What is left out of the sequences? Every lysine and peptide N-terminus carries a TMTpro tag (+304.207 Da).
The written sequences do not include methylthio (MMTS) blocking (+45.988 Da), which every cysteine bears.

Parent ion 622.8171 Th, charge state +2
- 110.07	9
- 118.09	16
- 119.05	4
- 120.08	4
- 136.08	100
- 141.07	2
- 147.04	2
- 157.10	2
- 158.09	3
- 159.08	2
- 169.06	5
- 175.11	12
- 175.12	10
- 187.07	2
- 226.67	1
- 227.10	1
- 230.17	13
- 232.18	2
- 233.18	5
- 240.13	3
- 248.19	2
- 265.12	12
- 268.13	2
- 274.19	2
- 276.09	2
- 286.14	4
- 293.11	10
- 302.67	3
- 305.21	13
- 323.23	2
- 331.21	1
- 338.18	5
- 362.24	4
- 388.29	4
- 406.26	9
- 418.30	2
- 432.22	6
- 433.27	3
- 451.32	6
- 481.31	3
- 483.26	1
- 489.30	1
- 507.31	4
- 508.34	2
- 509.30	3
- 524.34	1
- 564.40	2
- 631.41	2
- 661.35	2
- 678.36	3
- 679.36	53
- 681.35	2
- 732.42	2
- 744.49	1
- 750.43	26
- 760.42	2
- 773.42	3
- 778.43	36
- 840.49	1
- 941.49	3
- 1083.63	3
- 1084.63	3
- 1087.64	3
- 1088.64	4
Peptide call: TTDGVYEGV
Estimated probability: 99%
Molecular formula: C48[13C]7H86N10[15N]2O20 | Theoretical neutral mass: 1243.6257 Da | Protein: ATP-citrate synthase (ACLY, P53396) | Position in protein: 677-685 | Organism: Homo sapiens | Observed mass: 1243.620 Da | Termini: one end was not made by the enzyme
Peak assignments: 136.08 immonium Y, 679.36 b4, 778.43 b5, 750.43 a5, 118.09 y1, 305.21 whole tag, 175.11 y2, 265.12 internal YE-CO, 293.11 internal YE, 406.26 b1, 169.06 internal EG-H2O, 507.31 b2, 286.14 y3-H2O, 941.49 b6, 187.07 internal EG, 760.42 b5-H2O, 157.10 y2-H2O, 661.35 b4-H2O, 159.08 internal EG-CO, 489.30 b2-H2O

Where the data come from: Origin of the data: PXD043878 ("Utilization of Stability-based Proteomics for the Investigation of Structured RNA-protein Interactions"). Species of origin: Homo sapiens. Sample conditions: strain: LNCaP; material: nuclear lysate. The digest was prepared with trypsin. Run on Orbitrap Exploris 480, fragmented with HCD.